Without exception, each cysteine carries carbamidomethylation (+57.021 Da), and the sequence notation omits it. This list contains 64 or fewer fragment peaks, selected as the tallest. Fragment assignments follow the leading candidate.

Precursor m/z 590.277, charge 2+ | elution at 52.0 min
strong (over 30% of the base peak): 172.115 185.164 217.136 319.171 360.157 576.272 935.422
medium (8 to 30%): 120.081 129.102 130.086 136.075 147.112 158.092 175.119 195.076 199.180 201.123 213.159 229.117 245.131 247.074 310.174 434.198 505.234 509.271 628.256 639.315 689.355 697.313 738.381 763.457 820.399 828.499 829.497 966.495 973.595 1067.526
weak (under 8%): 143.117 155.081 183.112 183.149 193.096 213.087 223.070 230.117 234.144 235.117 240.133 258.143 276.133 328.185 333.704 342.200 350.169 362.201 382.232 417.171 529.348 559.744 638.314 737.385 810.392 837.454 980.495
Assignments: y1 at 175.119, y3 at 319.171, y4 at 434.198, y5 at 505.234, y6 at 576.272, y7 at 689.355, y8 at 820.399, y9 at 935.422, b2 at 245.131, b3 at 360.157, y1-NH3 at 158.092, y4-NH3 at 417.171, a2 at 217.136, int(ID-CO) at 201.123, int(ID) at 229.117, int(DM) at 247.074
First choice: MIDMLAAN(+0.98)SGR
ID confidence: 0.99
Elemental formula: C47H82N14O17S2 | Theoretical neutral mass: 1178.5424 Da | Matched intensity: 50% | Backbone bonds with an ion: 8 of 10 | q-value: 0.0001 | Species: Mus musculus | Measured neutral mass: 1178.539 Da

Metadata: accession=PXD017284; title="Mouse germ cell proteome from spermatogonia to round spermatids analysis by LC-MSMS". This one is from Mus musculus. Conditions of this sample: material: male germ cells; fraction: fraction 2. Proteolysis: trypsin. The mass spectrometer used was Q Exactive HF, with HCD as the fragmentation method.